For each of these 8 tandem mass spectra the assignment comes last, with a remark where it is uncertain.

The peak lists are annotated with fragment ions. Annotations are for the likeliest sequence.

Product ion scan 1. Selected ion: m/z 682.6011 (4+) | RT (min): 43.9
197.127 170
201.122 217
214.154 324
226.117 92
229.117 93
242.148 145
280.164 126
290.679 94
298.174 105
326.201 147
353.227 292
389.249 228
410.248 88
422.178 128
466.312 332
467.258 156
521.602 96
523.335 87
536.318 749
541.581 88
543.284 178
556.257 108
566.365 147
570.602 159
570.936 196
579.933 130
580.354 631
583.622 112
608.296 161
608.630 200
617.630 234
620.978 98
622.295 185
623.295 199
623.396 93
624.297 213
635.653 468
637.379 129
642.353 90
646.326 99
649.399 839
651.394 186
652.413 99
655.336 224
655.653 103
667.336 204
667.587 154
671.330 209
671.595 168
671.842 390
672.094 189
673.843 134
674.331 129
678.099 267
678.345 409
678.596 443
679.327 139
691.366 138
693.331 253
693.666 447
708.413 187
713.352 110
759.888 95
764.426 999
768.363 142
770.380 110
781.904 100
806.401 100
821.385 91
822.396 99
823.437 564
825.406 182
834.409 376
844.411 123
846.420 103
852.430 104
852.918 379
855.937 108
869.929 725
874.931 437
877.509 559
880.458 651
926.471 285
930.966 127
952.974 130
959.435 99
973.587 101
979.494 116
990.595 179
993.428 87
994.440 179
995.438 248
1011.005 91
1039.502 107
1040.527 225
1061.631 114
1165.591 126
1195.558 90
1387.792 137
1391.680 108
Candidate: unassigned

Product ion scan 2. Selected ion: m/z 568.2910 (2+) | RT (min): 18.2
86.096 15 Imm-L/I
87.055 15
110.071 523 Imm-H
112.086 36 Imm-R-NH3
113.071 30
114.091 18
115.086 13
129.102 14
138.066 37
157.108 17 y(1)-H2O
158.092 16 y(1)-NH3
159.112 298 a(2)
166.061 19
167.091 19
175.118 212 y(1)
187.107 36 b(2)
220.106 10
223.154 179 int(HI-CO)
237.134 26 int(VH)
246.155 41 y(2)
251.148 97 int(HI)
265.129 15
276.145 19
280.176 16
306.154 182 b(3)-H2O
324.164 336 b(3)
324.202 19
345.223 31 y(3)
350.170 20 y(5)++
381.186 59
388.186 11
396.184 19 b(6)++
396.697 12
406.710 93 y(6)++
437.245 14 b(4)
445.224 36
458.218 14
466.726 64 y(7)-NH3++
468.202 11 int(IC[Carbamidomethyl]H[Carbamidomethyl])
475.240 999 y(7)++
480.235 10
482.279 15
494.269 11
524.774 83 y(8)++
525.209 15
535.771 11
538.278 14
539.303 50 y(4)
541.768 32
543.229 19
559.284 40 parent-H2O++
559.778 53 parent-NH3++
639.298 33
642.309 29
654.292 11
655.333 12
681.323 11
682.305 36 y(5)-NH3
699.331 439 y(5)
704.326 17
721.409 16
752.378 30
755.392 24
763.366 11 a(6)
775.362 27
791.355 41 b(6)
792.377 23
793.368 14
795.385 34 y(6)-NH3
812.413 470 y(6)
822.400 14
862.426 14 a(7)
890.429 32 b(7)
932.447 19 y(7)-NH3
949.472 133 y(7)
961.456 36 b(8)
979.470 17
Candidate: SVHIC[Carbamidomethyl]H[Carbamidomethyl]VAR (75%)

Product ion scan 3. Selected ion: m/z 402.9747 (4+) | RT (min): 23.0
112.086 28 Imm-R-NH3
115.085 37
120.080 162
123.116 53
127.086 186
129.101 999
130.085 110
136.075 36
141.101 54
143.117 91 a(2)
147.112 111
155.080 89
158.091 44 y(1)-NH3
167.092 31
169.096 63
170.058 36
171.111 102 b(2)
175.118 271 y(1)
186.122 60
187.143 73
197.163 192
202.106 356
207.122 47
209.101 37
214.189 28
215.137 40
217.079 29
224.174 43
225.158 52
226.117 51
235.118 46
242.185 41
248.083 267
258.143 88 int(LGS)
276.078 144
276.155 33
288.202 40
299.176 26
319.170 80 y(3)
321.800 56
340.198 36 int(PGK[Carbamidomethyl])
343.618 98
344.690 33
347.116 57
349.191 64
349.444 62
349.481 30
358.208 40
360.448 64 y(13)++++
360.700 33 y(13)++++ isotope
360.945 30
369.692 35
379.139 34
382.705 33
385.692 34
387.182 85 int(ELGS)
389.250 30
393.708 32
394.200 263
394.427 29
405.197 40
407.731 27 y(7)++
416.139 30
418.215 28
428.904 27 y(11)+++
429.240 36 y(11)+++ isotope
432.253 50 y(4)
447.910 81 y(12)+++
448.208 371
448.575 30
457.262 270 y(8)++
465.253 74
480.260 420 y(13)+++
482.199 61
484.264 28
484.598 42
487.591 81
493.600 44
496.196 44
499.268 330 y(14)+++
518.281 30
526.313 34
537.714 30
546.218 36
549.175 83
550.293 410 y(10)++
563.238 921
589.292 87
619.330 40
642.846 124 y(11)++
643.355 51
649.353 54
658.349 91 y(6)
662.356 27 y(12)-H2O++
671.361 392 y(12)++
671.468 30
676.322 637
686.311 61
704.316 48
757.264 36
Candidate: LGPGK[Carbamidomethyl]GEVRPELGSR (60%); alternatively [Carbamidomethyl]-LGPGKGEVRPELGSR (10%); alternatively LGPGKGE[Carbamidomethyl]VRPELGSR (5%)

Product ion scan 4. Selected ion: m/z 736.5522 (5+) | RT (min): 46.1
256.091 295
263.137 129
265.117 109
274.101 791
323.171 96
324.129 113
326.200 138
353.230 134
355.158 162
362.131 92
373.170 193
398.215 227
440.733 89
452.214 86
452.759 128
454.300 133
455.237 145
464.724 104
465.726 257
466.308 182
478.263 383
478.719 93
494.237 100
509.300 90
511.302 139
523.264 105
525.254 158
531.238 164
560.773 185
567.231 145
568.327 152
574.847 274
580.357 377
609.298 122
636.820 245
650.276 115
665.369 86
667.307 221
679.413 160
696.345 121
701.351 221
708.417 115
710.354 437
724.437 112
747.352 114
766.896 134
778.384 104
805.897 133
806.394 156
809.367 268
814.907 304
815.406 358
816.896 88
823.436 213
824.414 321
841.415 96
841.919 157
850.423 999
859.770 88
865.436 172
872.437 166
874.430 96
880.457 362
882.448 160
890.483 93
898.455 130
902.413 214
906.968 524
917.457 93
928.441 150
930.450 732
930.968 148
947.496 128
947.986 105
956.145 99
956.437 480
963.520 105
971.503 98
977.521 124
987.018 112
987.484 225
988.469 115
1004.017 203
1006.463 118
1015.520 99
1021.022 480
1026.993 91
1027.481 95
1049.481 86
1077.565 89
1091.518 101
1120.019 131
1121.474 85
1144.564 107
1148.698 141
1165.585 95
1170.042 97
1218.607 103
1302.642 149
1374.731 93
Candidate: no reliable match

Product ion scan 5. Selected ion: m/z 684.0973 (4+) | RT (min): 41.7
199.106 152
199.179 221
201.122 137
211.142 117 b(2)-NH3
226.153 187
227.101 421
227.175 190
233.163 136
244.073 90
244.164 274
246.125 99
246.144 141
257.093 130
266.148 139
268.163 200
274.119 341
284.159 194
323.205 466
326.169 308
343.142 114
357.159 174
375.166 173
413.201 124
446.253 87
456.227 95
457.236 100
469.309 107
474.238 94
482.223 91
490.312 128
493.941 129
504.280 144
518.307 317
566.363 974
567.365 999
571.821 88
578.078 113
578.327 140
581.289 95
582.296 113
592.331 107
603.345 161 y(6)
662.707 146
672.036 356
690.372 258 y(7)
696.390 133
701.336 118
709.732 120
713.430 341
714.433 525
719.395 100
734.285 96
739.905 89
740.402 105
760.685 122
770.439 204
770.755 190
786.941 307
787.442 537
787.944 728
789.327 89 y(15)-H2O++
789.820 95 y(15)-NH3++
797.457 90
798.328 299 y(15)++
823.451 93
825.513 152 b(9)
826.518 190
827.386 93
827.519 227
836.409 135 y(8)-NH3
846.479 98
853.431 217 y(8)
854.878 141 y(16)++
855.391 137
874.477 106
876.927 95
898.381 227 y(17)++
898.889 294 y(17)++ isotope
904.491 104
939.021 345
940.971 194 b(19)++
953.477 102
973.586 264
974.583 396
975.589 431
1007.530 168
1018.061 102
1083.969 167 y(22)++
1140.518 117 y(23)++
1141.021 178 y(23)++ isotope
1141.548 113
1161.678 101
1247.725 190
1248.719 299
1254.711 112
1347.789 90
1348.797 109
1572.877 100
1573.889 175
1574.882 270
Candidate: KVLILGSGGLSIGQAGEFDYSGSQAIK + a calcium ion in place of two protons (+37.947 Da) (site open) (40%)

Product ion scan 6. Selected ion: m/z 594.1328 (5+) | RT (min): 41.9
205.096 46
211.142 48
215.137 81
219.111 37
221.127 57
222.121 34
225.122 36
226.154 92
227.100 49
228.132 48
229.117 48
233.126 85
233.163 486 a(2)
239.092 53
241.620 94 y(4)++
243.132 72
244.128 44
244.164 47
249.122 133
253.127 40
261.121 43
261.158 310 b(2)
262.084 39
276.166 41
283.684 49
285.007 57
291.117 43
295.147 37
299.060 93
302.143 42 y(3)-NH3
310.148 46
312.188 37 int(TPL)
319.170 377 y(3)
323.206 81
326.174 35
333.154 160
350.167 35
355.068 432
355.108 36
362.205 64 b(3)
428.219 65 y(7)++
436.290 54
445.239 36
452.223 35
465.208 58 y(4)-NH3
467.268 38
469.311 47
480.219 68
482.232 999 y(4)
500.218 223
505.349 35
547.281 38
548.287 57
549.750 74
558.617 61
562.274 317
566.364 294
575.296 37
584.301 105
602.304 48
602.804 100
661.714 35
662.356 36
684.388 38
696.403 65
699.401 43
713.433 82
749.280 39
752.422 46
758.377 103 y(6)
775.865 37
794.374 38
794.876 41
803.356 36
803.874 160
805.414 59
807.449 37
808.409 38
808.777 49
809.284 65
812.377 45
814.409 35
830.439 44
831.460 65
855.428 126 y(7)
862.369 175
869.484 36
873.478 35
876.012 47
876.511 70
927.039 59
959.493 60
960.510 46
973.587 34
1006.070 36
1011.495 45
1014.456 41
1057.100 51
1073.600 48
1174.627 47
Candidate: IFTPLLHQIELEKPK[Glutaryl]PIPYIYGSR (25%); alternatively IFTPLLHQIELEK[Glutaryl]PKPIPYIYGSR (5%)

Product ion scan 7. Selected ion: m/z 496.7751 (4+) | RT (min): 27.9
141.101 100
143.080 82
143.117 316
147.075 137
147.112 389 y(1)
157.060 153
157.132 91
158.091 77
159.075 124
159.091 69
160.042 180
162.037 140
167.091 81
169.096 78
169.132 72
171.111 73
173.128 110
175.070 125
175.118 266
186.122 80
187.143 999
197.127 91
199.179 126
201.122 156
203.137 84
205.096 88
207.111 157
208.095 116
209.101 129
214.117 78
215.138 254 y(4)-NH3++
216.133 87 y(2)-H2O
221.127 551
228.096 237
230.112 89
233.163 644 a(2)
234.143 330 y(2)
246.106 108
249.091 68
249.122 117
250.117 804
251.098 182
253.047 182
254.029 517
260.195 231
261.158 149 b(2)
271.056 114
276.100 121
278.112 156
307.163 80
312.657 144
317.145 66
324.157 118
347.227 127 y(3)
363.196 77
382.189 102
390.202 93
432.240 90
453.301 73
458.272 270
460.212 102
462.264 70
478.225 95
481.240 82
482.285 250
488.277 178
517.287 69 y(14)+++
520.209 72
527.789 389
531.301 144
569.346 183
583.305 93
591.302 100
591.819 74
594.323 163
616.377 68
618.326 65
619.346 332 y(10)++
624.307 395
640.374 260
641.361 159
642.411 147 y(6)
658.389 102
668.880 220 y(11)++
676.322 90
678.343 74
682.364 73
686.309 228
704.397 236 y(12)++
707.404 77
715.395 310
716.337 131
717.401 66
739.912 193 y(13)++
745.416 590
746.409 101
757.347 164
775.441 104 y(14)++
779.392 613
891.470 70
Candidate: FLSSAAAVSK[Glutaryl]EHPVVISK (80%)

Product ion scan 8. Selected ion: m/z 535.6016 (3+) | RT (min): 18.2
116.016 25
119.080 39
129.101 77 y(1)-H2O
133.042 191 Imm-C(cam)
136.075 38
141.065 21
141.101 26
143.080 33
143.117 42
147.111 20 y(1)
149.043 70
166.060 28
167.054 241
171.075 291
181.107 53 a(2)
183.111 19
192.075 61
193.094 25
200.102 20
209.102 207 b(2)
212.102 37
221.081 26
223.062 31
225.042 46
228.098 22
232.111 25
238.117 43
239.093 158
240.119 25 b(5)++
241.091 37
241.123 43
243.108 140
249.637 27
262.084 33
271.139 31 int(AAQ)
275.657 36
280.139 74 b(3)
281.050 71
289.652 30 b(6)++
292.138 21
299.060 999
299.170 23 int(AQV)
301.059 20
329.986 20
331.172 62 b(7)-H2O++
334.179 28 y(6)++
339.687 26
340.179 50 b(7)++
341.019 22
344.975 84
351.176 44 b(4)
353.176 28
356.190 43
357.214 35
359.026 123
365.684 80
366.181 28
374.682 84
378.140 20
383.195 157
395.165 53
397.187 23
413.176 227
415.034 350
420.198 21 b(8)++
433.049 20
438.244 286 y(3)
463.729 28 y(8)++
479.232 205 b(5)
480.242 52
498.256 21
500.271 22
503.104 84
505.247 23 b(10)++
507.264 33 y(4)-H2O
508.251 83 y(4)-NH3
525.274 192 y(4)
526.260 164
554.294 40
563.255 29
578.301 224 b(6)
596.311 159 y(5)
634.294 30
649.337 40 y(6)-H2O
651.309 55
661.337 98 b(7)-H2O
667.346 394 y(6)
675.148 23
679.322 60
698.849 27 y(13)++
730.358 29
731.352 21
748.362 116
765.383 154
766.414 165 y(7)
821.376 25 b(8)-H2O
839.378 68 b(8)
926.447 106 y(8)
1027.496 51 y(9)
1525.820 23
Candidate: AHAAQVTC[Carbamidomethyl]VAASPH[Carbamidomethyl]K (75%)

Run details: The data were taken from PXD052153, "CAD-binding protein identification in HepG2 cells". The sample analysed here came from Homo sapiens. Sample conditions: strain: HepG2; material: cell lysate; genotype: stable expression of FLAG-tagged CAD; treatment: pull-down with bait FLAG-CAD; extract: anti-FLAG M2 affinity purification, on-bead tryptic digest. The digesting enzyme was trypsin. Data were collected with HCD fragmentation on Q Exactive.